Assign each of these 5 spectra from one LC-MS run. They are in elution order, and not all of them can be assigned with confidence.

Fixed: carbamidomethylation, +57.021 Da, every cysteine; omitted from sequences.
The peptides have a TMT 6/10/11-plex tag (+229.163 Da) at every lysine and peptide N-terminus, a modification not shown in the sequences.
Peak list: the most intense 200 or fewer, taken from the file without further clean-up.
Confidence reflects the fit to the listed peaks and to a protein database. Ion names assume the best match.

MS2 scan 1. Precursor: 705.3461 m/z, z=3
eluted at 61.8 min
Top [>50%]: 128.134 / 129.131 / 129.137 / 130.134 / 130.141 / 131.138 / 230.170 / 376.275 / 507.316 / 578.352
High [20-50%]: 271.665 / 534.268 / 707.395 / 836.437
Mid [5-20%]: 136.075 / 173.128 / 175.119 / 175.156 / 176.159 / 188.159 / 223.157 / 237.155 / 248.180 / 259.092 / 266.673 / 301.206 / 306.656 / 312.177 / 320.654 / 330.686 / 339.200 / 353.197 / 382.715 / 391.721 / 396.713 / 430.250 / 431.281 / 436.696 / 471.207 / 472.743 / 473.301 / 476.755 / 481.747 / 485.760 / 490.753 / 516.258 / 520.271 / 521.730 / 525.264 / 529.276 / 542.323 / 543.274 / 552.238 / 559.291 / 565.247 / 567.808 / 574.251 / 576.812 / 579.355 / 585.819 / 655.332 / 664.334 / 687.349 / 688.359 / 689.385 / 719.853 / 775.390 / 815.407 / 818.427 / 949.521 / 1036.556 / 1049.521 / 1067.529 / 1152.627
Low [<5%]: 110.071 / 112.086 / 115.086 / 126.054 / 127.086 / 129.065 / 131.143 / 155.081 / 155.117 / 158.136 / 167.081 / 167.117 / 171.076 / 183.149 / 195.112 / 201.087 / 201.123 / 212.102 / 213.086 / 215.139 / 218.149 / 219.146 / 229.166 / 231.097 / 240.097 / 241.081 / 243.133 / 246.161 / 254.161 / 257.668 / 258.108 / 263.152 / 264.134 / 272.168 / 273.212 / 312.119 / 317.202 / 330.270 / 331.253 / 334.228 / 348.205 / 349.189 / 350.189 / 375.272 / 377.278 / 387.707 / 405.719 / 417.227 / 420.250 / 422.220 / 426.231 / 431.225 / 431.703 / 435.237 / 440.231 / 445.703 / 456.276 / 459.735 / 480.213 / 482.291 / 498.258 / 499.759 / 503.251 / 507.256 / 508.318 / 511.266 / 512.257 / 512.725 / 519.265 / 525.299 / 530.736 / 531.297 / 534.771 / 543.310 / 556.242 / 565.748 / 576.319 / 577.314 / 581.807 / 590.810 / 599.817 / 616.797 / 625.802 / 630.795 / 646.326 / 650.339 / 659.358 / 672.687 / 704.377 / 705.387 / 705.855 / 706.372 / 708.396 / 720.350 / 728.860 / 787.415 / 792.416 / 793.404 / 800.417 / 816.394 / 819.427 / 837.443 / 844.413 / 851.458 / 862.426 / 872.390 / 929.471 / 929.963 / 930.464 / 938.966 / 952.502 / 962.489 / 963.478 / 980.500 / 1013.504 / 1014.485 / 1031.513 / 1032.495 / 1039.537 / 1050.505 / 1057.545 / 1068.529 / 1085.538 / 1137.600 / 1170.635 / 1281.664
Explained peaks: y1 +K at 376.275, y2 +M at 507.316, y2++ at 254.161, y3 +A at 578.352, y4 +E at 707.395, y5 +E at 836.437, y6 +I at 949.521, y7 +S at 1036.556, y8 +T at 1137.600, b1 +S at 317.202, b2 +R at 473.301, b2++ at 237.155, b3++ +S(ph) at 320.654, b5++ +YS at 445.703, y4-H2O at 689.385, y5-H2O at 818.427, y11-H2O++ at 728.860, b2-NH3 at 456.276, b3-H3PO4 at 542.323, b3-H3PO4++ at 271.665, b4-H3PO4++ at 353.197, b5-H3PO4 at 792.416, b5-H2O at 872.390, b5-H3PO4++ at 396.713, b5-H2O++ at 436.696, b6-H3PO4++ at 440.231, b6-H2O++ at 480.213, b7-H3PO4 at 980.500, b7-H3PO4++ at 490.753, b7-H2O++ at 530.736, b8-H3PO4 at 1067.529, b8-H3PO4++ at 534.268, b8-H2O++ at 574.251, b9-H3PO4++ at 590.810, b9-H2O++ at 630.795, b10-H3PO4++ at 655.332, b11-H3PO4++ at 719.853, p-H3PO4+++ at 672.687, internal SI-CO at 173.128, internal EA at 201.087, internal SI at 201.123, internal IE-CO at 215.139, internal EE-CO at 231.097, internal EE-H2O at 241.081, internal IE at 243.133, internal EE at 259.092, immonium R-NH3 at 112.086, immonium Y at 136.075, tag ion at 230.170, reporter at 128.134, reporter at 129.131, reporter at 129.137, reporter at 130.134, reporter at 130.141, reporter at 131.138, reporter at 131.143, b3-H3PO4++ isotope at 272.168, y1 isotope at 377.278, y2 isotope at 508.318, b8-H3PO4++ isotope at 534.771, y3 isotope at 579.355, y4 isotope at 708.396, b11-H3PO4++ isotope at 720.350, y5-H2O isotope at 819.427, y5 isotope at 837.443, b8-H3PO4 isotope at 1068.529
Hits: {"SRS(ph)YSSTSIEEAMK": 0.99}
Modified residues: phosphorylation on S3; Formula: C80[13C]8H147N20[15N]2O33PS; From protein: RalBP1-associated Eps domain-containing protein 2 (REPS2, Q8NFH8); Precursor neutral mass: 2113.016 Da

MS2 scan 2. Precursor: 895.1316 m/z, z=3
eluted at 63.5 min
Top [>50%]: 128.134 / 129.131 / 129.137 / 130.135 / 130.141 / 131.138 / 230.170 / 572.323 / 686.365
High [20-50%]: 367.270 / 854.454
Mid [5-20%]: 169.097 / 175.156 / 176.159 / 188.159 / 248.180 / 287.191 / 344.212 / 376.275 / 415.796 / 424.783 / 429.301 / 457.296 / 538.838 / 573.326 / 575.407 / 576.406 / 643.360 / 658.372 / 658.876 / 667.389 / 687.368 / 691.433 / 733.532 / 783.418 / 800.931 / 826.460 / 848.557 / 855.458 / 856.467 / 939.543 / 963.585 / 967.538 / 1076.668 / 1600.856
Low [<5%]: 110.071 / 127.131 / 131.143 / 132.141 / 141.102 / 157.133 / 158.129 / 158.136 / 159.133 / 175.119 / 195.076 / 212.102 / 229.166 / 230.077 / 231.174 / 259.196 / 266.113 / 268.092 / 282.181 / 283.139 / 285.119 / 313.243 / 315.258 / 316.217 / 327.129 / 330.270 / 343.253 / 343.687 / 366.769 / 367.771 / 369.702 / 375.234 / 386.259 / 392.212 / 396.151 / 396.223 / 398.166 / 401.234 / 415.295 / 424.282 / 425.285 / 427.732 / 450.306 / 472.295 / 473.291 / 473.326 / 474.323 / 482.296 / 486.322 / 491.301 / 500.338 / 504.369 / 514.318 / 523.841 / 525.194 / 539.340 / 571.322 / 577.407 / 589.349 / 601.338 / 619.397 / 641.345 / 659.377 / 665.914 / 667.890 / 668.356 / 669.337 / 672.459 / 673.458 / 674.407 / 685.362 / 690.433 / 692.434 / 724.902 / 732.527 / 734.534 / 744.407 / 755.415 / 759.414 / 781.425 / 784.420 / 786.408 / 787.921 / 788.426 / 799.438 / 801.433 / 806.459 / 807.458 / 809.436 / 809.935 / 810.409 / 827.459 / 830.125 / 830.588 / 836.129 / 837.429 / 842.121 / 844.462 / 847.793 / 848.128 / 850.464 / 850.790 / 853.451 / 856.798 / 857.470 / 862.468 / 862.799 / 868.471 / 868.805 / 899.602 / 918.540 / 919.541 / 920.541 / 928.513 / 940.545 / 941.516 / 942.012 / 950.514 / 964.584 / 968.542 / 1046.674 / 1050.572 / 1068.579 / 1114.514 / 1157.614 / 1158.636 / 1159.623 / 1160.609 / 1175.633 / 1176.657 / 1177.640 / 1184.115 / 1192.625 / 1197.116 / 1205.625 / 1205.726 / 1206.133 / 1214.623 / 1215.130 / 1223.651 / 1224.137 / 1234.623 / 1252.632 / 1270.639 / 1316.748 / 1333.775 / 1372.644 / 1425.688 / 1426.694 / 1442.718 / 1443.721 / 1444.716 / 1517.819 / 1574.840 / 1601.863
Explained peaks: y1 +K at 376.275, y2 +K at 733.532, y2++ at 367.270, y3 +D at 848.557, y3++ at 424.783, y4 +D at 963.585, y4++ at 482.296, y5 +L at 1076.668, y5++ at 538.838, y7 +QE at 1333.775, y7++ at 667.389, y8++ +D at 724.902, b1 +G at 287.191, b2 +G at 344.212, b3 +I at 457.296, b4 +D at 572.323, b5 +N at 686.365, b6 +P at 783.418, b7 +A at 854.454, b8 +I at 967.538, b9 +T at 1068.579, y4-H2O++ at 473.291, y7-NH3 at 1316.748, y9-H3PO4 at 1517.819, y9-H3PO4++ at 759.414, b5-H2O at 668.356, b5-NH3 at 669.337, b7-NH3 at 837.429, b8-NH3 at 950.514, b9-H2O at 1050.572, b11-H3PO4 at 1252.632, a1 at 259.196, a2 at 316.217, a3 at 429.301, a5 at 658.372, a7 at 826.460, a8 at 939.543, p-H3PO4+++ at 862.468, internal PA-CO at 141.102, internal PA at 169.097, internal NP at 212.102, internal DN at 230.077, internal PAI at 282.181, internal NPA at 283.139, internal DNP at 327.129, internal NPAI at 396.223, internal DNPA at 398.166, tag ion at 230.170, reporter at 127.131, reporter at 128.134, reporter at 129.131, reporter at 129.137, reporter at 130.135, reporter at 130.141, reporter at 131.138, reporter at 131.143, reporter isotope at 132.141, tag ion isotope at 231.174, y2++ isotope at 367.771, y3++ isotope at 425.285, y5++ isotope at 539.340, b4 isotope at 573.326, a5 isotope at 659.377, y7++ isotope at 667.890, b5 isotope at 687.368, y2 isotope at 734.534, b6 isotope at 784.420, a7 isotope at 827.459, b7 isotope at 855.458, b7 2nd isotope at 856.467, b7 3rd isotope at 857.470, p-H3PO4+++ isotope at 862.799, a8 isotope at 940.545, y4 isotope at 964.584, b8 isotope at 968.542
Hits: {"GGIDNPAITS(ph)DQELDDKK": 0.90, "GGIDNPAIT(ph)SDQELDDKK": 0.10}
Modified residues: phosphorylation on S10; Formula: C103[13C]12H191N25[15N]3O42P; From protein: Rho GTPase-activating protein 5 (ARHGAP5, Q13017); Precursor neutral mass: 2682.373 Da

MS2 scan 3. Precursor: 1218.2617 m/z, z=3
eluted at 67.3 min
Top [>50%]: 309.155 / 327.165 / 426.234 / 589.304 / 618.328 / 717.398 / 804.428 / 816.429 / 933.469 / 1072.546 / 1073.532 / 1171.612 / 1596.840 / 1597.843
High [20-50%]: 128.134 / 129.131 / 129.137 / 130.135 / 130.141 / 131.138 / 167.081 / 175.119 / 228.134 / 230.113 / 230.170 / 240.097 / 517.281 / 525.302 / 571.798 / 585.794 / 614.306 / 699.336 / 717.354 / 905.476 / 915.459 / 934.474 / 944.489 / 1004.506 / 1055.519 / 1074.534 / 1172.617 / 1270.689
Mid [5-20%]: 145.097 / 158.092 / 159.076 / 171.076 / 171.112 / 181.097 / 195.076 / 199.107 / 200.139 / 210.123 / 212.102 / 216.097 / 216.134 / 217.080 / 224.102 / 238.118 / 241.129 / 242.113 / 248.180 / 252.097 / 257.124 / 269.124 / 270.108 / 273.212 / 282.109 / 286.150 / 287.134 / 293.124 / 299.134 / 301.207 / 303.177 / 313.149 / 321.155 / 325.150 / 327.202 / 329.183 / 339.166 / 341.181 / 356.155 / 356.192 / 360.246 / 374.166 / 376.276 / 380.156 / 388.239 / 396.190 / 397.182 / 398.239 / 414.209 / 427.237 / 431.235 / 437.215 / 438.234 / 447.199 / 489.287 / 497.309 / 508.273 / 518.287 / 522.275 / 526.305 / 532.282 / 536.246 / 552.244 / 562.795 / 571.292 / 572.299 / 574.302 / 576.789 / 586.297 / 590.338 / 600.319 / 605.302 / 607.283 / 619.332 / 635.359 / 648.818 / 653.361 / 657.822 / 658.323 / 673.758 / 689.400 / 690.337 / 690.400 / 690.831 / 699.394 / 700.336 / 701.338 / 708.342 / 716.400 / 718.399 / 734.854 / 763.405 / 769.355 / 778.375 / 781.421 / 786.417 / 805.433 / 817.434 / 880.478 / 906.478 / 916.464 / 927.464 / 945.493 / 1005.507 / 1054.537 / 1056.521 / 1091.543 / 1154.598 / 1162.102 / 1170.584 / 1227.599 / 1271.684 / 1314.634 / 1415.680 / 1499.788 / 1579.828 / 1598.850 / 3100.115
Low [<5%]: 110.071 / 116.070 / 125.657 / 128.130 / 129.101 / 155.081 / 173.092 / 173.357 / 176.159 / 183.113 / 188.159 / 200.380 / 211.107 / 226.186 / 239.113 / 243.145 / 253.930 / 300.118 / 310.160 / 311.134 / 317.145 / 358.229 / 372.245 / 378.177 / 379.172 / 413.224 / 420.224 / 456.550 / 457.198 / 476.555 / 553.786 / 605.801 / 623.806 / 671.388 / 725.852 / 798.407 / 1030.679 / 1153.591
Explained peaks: y1 +R at 175.119, y2 +Q at 303.177, y3 +Q at 431.235, y4 +T at 532.282, y5 +G at 589.304, y7 +VQ at 816.429, y8 +Q at 944.489, y9 +Q at 1072.546, y10 +V at 1171.612, y11 +V at 1270.689, y13 +TQ at 1499.788, y14 +P at 1596.840, b1 +A at 301.207, b2 +S at 388.239, b3 +E at 517.281, b4 +T at 618.328, b5 +V at 717.398, b6 +S at 804.428, b7 +E at 933.469, b8 +A at 1004.506, y1-NH3 at 158.092, y2-NH3 at 286.150, y3-H2O at 413.224, y3-NH3 at 414.209, y5-H2O at 571.292, y8-NH3 at 927.464, y9-H2O at 1054.537, y9-NH3 at 1055.519, y10-NH3 at 1154.598, y14-NH3 at 1579.828, b4-H2O at 600.319, b6-H2O at 786.417, b7-H2O at 915.459, b9-H3PO4 at 1073.532, b10-H3PO4 at 1170.584, b11-H3PO4 at 1227.599, b12-H3PO4 at 1314.634, b13-H3PO4 at 1415.680, a1 at 273.212, a2 at 360.246, a3 at 489.287, a5 at 689.400, a7 at 905.476, internal TA-CO at 145.097, internal PG at 155.081, internal AS at 159.076, internal PT-CO at 171.112, internal TA at 173.092, internal PT-H2O at 181.097, internal PT at 199.107, internal QV-CO at 200.139, internal QT-H2O at 212.102, internal SQ at 216.097, internal SE at 217.080, internal PGS-H2O at 224.102, internal QV at 228.134, internal QT at 230.113, internal PGS at 242.113, internal QQ at 257.124, internal ASQ-H2O at 269.124, internal ASQ at 287.134, internal SQT-H2O at 299.134, internal PTQ-H2O at 309.155, internal SQT at 317.145, internal PTQ at 327.165, internal QVV at 327.202, internal TQV at 329.183, internal VQQ at 356.192, internal SQTG at 374.166, internal VPTQ at 426.234, internal PTQVV at 525.302, internal PTQVVQ at 653.361, tag ion at 230.170, reporter at 128.130, reporter at 128.134, reporter at 129.131, reporter at 129.137, reporter at 130.135, reporter at 130.141, reporter at 131.138, internal PTQ-H2O isotope at 310.160, internal VPTQ isotope at 427.237, b3 isotope at 518.287, internal PTQVV isotope at 526.305, b4 isotope at 619.332, a5 isotope at 690.400, b5 isotope at 718.399, b6 isotope at 805.433, y7 isotope at 817.434, a7 isotope at 906.478, b7-H2O isotope at 916.464, b7 isotope at 934.474, y8 isotope at 945.493, b8 isotope at 1005.507, y9-NH3 isotope at 1056.521, b9-H3PO4 isotope at 1074.534, y10 isotope at 1172.617, y11 isotope at 1271.684, y14 isotope at 1597.843, y14 2nd isotope at 1598.850
Hits: {"ASETVSEAS(ph)PGSTASQTGVPTQVVQQVQGTQQR": 0.98}
Modified residues: phosphorylation on S9; Formula: C144[13C]4H248N44[15N]O60P; From protein: MHC class II regulatory factor RFX1 (RFX1, P22670); Precursor neutral mass: 3651.763 Da

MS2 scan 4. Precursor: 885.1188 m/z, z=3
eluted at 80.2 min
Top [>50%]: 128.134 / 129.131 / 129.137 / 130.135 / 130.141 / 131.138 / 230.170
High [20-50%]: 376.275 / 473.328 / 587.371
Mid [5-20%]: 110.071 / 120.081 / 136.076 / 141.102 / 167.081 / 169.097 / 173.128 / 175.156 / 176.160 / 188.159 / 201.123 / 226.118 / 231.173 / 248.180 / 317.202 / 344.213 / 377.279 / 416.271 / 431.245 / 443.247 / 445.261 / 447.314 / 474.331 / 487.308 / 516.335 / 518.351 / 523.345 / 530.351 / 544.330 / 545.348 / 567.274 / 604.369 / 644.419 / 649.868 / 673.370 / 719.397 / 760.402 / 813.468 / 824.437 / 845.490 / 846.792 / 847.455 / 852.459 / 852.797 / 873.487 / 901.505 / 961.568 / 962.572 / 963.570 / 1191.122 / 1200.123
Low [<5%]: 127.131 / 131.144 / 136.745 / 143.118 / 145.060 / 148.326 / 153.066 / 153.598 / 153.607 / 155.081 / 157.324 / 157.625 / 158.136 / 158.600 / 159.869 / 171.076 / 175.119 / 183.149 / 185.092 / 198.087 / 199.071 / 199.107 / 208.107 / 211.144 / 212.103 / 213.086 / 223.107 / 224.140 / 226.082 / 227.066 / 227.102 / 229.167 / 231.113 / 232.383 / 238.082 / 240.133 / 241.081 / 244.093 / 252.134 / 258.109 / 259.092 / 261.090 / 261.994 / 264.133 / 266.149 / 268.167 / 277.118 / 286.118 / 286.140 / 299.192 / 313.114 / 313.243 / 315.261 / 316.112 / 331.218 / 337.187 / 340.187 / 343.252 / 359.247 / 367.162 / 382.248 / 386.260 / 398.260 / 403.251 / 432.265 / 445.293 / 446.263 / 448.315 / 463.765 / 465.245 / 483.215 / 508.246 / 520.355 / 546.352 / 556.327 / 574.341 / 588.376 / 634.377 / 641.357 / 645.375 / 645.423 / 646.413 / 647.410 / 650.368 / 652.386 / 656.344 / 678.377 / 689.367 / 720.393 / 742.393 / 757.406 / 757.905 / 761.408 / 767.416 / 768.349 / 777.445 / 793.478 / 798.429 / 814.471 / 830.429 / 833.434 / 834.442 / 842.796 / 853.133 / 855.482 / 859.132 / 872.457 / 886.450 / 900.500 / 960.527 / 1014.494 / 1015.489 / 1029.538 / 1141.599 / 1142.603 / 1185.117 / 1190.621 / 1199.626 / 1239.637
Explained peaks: y1 +K at 376.275, y3 +PG at 530.351, y4 +G at 587.371, y6 +PE at 813.468, y7 +S at 900.500, y10++ +REL at 649.868, b1 +N at 344.213, b2 +S at 431.245, b3 +L at 544.330, b4 +E at 673.370, b5 +S at 760.402, b6 +I at 873.487, b7 +S at 960.527, y1-NH3 at 359.247, y2-NH3 at 416.271, y10-NH3++ at 641.357, y13-H3PO4++ at 798.429, b4-NH3 at 656.344, b5-H2O at 742.393, b6-H2O at 855.482, b8-H3PO4 at 1029.538, a2 at 403.251, a3 at 516.335, a4 at 645.375, a6 at 845.490, p-H3PO4+++ at 852.459, internal GPG at 212.103, internal LESI at 443.247, tag ion at 230.170, reporter at 127.131, reporter at 128.134, reporter at 129.131, reporter at 129.137, reporter at 130.135, reporter at 130.141, reporter at 131.138, reporter at 131.144, tag ion isotope at 231.173, y1 isotope at 377.279, y4 isotope at 588.376, y10++ isotope at 650.368, b5 isotope at 761.408, y6 isotope at 814.471, p-H3PO4+++ isotope at 852.797, p-H3PO4+++ 2nd isotope at 853.133
Hits: {"NSLESISS(ph)IDRELSPEGPGK": 0.80, "NSLESIS(ph)SIDRELSPEGPGK": 0.05, "NSLESISS(ph)IDRELSPEGGPK": 0.05}
From protein: Protein scribble homolog (SCRIB, Q14160); Precursor neutral mass: 2652.335 Da

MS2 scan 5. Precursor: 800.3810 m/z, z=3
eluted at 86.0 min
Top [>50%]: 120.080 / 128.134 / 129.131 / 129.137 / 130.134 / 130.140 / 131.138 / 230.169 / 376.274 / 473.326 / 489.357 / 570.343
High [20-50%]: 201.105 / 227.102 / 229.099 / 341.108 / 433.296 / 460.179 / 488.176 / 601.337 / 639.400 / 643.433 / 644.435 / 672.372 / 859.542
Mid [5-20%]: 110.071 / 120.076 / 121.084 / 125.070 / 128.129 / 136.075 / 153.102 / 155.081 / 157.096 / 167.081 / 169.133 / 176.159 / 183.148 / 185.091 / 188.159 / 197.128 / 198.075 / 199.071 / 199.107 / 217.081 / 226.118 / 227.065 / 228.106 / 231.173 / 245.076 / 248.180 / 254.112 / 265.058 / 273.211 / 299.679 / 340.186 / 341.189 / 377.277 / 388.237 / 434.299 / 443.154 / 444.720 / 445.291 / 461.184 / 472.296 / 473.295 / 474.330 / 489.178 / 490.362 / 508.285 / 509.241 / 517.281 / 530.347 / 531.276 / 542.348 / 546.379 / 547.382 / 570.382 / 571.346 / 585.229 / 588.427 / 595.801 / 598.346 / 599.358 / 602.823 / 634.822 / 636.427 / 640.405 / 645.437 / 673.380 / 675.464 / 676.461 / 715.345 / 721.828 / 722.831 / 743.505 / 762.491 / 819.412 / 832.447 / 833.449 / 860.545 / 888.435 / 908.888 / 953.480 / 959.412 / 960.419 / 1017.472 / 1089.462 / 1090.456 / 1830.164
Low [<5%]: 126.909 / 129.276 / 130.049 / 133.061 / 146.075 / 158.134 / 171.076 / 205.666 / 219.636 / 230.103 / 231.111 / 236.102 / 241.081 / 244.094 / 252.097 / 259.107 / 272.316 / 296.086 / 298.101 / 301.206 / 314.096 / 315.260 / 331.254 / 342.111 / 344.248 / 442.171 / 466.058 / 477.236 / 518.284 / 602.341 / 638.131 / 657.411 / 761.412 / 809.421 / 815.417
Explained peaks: y1 +K at 376.274, y2 +L at 489.357, y3 +V at 588.427, y4 +S at 675.464, y5 +S at 762.491, y6 +P at 859.542, b2 +LE at 472.296, b3 +E at 601.337, b4 +A at 672.372, b5 +M(ox) at 819.412, b6-H3PO4 at 888.435, b7-H3PO4 at 1017.472, a1 at 315.260, tag ion at 230.169, reporter at 128.129, reporter at 128.134, reporter at 129.131, reporter at 129.137, reporter at 130.134, reporter at 130.140, reporter at 131.138, tag ion isotope at 231.173, y1 isotope at 377.277, y2 isotope at 490.362, b3 isotope at 602.341, b4 isotope at 673.380, y6 isotope at 860.545
Hits: {"LEEAM(ox)S(ph)ELT(ph)MPSSVLK": 0.99}
Modified residues: oxidation on M5, phosphorylation on S6 and phosphorylation on T9; Formula: C91[13C]8H171N19[15N]2O38P2S2; From protein: Tetratricopeptide repeat protein 7A (TTC7A, Q9ULT0); Precursor neutral mass: 2398.121 Da

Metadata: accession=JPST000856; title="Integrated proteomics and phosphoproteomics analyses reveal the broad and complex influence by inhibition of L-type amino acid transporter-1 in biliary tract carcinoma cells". The material is from Homo sapiens. Four biliary tract cancer cell lines were treated with the LAT1-specific inhibitor JPH203 to examine changes in protein expression and phosphorylation signalling. Treated and control samples of each cell line were labelled with tandem mass tags and analysed as whole proteome and as IMAC-enriched phosphoproteome, each labelled set split into several fractions. Sample details: strain: KKU-213; material: biliary tract cancer cells; extract: IMAC phosphopeptide enrichment. The protein sample was treated with trypsin for digestion. Instrument for these spectra: Q Exactive.